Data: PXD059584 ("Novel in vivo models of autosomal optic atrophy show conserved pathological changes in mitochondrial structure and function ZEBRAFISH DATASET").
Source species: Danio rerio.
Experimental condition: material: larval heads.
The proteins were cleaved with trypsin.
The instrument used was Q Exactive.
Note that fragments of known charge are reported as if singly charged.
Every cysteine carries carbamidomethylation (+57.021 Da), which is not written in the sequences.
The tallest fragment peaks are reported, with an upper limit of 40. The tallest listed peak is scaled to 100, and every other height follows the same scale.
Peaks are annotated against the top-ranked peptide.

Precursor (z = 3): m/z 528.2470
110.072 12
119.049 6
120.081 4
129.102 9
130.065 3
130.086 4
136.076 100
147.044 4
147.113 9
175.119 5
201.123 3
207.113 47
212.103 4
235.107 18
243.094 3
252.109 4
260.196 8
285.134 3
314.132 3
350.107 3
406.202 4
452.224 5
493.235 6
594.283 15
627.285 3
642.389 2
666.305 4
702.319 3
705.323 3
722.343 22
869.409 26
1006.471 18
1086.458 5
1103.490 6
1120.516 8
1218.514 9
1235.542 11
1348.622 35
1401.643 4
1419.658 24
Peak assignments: [(110.072, "immonium H"), (120.081, "immonium F"), (136.076, "immonium Y"), (175.119, "y1"), (207.113, "a2"), (235.107, "b2"), (252.109, "int(NH)"), (285.134, "int(HF)"), (406.202, "y4"), (493.235, "y5"), (594.283, "y6"), (666.305, "y12-NH3++"), (722.343, "y7"), (869.409, "y8"), (1006.471, "y9"), (1103.490, "y10-NH3"), (1120.516, "y10"), (1218.514, "y11-NH3"), (1235.542, "y11"), (1348.622, "y12"), (1401.643, "y13-H2O"), (1419.658, "y13")]
Assignment: YALDNHFQTSSGSR
Estimated probability: 0.99
Formula: C67H99N21O24
Matched intensity: 83%
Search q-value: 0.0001
Precursor neutral mass: 1581.719 Da